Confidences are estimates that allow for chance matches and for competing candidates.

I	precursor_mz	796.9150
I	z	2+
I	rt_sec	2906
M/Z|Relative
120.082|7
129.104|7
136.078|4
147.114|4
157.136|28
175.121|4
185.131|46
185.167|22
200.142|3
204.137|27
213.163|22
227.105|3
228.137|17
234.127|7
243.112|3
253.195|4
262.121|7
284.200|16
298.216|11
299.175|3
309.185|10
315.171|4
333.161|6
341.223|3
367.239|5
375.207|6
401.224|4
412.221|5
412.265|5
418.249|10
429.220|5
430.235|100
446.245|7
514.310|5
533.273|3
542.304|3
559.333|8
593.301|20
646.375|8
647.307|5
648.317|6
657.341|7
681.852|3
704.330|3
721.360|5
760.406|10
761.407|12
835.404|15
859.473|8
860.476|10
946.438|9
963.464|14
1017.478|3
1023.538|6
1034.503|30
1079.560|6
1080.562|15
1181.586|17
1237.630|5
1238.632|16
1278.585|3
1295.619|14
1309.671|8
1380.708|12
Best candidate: ALLNFAQNQYPEGK (prob. 99%)
Mass error: +10.0 ppm
Intensity explained: 63%
Bonds covered: 11 of 13
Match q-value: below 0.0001
Precursor neutral mass: 1591.815 Da
Residues whose order the peaks leave open: A1-L2, P11-E12
Peak assignments: {"120.082": "Imm-F", "129.104": "y1-H2O+", "136.078": "Imm-Y", "147.114": "y1+", "157.136": "a2+", "185.131": "b2+", "200.142": "internal-LN-CO", "204.137": "y2+", "227.105": "internal-PE", "228.137": "internal-LN", "234.127": "internal-NF-CO", "243.112": "internal-QN", "262.121": "internal-NF", "298.216": "b3+", "315.171": "y3-H2O+", "333.161": "internal-NFA", "341.223": "internal-LLN", "375.207": "internal-LNF", "412.221": "y4-H2O+", "412.265": "b4+", "430.235": "y4+", "446.245": "internal-LNFA", "542.304": "b5-NH3+", "559.333": "b5+", "593.301": "y5+", "648.317": "y11++", "704.330": "y6-NH3+", "721.360": "y6+", "835.404": "y7+", "946.438": "y8-NH3+", "963.464": "y8+", "1017.478": "y9-NH3+", "1034.503": "y9+", "1278.585": "y11-NH3+", "1295.619": "y11+"}
Probably co-isolated: IVAAGTGYVLNDGSVR [z=2] - y1+ 175.121, b2+ 213.163, b3+ 284.200, y4+ 418.249, y5+ 533.273, y7+ 760.406, y8+ 859.473, y10+ 1079.560, y12+ 1237.630

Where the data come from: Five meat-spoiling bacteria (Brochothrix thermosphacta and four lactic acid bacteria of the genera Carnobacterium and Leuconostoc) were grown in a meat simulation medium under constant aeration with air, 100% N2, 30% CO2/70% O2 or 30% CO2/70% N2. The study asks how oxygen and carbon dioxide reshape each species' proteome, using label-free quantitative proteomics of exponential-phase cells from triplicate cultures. Sample details: material: bacterial cells; medium: meat simulation medium; time: exponential growth phase. Proteins were proteolysed with trypsin. Fragmentation by HCD; spectra measured on Q Exactive HF-X.